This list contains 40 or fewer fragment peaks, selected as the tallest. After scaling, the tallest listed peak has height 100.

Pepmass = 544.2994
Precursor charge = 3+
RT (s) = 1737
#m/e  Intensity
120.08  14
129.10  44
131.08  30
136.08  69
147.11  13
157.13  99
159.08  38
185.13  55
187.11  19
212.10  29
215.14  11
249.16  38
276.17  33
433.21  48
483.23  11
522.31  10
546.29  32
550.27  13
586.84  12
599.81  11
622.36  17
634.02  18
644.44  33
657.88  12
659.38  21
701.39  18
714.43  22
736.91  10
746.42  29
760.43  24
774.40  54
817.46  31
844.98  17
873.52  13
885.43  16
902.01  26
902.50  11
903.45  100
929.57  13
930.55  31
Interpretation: ASASAAEILAGAVKDTR
P(correct): 99%
Next best: none
PTMs: none
Theoretical neutral mass: 1629.8686 Da
Precursor mass error: +4.8 ppm
Bond coverage: 10 of 16
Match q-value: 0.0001
Protein: Carboxyl-terminal processing protease (SAMN02745219_00570, A0A1M6C2D3)
Position in protein: 292-308
Measured neutral mass: 1629.876 Da
Stretches of unproven order: A1-S2, G11-D15, T16-R17
Explained peaks: 276.17 [y2] | 746.42 [y7] | 817.46 [y8] | 930.55 [y9] | 522.31 [y10 2+] | 586.84 [y11 2+] | 622.36 [y12 2+] | 657.88 [y13 2+] | 701.39 [y14 2+] | 736.91 [y15 2+] | 159.08 [b2] | 212.10 [b3-H2O] | 131.08 [a2]

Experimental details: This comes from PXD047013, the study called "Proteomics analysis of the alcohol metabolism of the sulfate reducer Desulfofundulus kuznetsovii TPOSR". Organism of origin: Desulfofundulus sp. TPOSR. Digestion enzyme: trypsin. Run on Orbitrap Exploris 480, fragmented with HCD.